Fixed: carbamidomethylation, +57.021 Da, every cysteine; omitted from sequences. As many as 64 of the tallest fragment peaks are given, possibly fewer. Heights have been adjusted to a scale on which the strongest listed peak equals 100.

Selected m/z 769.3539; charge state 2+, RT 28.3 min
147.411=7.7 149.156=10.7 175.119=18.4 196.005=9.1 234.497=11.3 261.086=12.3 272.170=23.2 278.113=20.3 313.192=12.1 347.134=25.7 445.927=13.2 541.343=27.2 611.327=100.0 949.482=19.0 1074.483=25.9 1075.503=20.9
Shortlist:
- YNSVFNSDPNQPR | 90%
Modified residues: none | Monoisotopic mass: 1536.6957 Da | Intensity explained: 63% | Bonds covered: 5 of 12 | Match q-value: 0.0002 | From protein: Actin-related protein 2/3 complex subunit 3 (MMYC01_202433, A0A175W8S6) | Location: 5-17 | Peptide ends: one end was not made by the enzyme | Residues whose order the peaks leave open: Y1-N2, S3-V4, F5-D8, P9-Q11
Peak assignments:
611.33 y5
1074.48 y9
347.13 b3-H2O
272.17 y2
278.11 b2
175.12 y1
261.09 b2-NH3

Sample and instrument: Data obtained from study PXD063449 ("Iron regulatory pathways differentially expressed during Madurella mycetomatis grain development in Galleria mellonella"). organism=Madurella mycetomatis. Sample conditions: strain: MM55; material: mycelia; treatment: iron limitation; time: 7 days; medium: iron-deplete yeast nitrogen base with glucose and glutamine, pH 6.5; extract: SDS lysate, FASP tryptic digest. The proteins were cleaved with trypsin. The mass spectrometer used was Q Exactive, with HCD as the fragmentation method.